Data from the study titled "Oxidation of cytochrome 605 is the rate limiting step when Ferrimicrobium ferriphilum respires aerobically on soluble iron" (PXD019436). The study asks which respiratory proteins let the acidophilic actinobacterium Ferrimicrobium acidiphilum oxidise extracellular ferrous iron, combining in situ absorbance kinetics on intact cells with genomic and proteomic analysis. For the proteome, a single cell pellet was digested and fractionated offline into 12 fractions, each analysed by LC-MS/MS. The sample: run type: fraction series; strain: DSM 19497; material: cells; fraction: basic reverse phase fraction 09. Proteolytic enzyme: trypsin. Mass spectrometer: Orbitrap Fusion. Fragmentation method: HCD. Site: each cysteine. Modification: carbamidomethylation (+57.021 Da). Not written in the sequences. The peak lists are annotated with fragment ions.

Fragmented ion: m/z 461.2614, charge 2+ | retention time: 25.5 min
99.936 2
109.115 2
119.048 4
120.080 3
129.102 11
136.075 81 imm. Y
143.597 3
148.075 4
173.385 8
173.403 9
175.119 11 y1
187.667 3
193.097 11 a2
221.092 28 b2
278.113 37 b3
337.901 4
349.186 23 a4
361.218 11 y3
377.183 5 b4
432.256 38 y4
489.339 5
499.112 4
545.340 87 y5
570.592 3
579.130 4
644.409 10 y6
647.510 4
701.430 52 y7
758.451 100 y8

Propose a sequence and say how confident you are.
YGGVLASVR (99%)

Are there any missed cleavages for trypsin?
No site was missed.

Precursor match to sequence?
Compared with the calculated m/z (461.2613), the error amounts to +0.3 ppm.